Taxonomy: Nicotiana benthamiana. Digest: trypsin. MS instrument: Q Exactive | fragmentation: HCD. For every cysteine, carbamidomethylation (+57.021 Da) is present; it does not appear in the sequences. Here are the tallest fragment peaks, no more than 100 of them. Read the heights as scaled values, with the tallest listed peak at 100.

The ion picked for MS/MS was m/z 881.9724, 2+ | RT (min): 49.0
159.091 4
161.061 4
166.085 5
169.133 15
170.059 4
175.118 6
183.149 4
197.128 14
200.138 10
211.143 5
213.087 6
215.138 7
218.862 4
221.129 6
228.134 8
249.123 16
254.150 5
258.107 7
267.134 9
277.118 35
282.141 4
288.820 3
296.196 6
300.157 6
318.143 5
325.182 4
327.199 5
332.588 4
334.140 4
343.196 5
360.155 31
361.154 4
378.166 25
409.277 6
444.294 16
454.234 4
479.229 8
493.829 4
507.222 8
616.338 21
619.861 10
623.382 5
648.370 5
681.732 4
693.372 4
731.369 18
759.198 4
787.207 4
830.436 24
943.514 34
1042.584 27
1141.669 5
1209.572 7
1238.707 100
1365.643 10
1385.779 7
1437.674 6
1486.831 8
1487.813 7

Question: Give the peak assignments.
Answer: y(1) +R 175.118, y(4) +GIV 444.294, y(6) +GD 616.338, y(7) +D 731.369, y(8) +V 830.436, y(9) +L 943.514, y(10) +V 1042.584, y(11) +V 1141.669, y(12) +P 1238.707, y(12)(2+) 619.861, y(13) +F 1385.779, y(14) +T 1486.831, b(2) +FE 277.118, b(3) +T 378.166, b(3)-18 360.155, b(4)-18 507.222, a(2) 249.123, internal PV-28 169.133, internal PV 197.128, internal PVV 296.196, internal PVVL 409.277

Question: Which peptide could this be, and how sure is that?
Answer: FETFPVVLVDGDGIVR (prob. 99%)